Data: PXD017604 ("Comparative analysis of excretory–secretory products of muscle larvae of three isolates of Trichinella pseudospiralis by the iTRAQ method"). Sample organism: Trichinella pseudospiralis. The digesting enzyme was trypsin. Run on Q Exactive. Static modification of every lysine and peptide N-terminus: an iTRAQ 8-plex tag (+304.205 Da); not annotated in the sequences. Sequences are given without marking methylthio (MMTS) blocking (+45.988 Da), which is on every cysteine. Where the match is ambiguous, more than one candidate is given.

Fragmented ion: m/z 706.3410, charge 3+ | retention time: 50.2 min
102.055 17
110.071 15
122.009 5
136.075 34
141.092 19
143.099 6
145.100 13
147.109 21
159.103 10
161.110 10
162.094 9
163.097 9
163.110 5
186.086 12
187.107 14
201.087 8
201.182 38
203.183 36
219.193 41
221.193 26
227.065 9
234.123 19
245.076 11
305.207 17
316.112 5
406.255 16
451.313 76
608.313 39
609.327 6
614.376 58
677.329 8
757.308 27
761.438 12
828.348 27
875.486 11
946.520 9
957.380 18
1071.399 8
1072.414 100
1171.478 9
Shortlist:
* TSDCAEDVANFYK 99%
PTMs: only the fixed ones | Chemical formula: C77[13C]14H141N21[15N]2O30S2 | Mass error: -2.6 ppm | Share of listed intensity explained: 62% | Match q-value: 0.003
Identified fragments:
102.055: imm. E
136.075: imm. Y
186.086: int. AN
201.087: int. AE
227.065: int. ED-H2O
245.076: int. ED
305.207: intact tag
316.112: int. AED
406.255: b1
451.313: y1
608.313: b3
614.376: y2
757.308: b4
761.438: y3
828.348: b5
875.486: y4
946.520: y5
957.380: b6
1072.414: b7
1171.478: b8